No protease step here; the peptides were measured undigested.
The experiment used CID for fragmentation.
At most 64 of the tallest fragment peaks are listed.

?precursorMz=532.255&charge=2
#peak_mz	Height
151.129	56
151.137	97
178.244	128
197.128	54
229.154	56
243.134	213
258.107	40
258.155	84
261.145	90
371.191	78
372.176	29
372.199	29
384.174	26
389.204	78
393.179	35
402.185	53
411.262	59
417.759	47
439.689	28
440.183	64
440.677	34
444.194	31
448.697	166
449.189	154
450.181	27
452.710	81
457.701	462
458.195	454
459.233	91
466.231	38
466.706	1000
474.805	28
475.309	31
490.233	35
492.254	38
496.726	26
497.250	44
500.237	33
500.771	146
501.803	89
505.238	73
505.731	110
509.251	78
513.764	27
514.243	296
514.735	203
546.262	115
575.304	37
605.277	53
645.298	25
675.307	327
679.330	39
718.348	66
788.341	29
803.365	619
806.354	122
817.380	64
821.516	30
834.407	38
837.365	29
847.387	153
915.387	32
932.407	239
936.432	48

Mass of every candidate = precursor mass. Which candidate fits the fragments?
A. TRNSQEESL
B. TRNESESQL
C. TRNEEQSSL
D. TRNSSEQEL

Answer: D

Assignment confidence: high, 99%
Peak labels: 261.145 (y2), 389.204 (y3), 605.277 (y5), 806.354 (y7), 258.155 (b2), 372.199 (b3), 459.233 (b4), 546.262 (b5), 675.307 (b6), 803.365 (b7), 402.185 (b7²⁺), 932.407 (b8), 466.706 (b8²⁺), 243.134 (y2-H2O), 371.191 (y3-H2O), 372.176 (y3-NH3), 500.237 (y4-H2O), 788.341 (y7-H2O), 393.179 (b7-H2O²⁺), 915.387 (b8-NH3), 457.701 (b8-H2O²⁺), 458.195 (b8-NH3²⁺), 258.107 (internal EQ)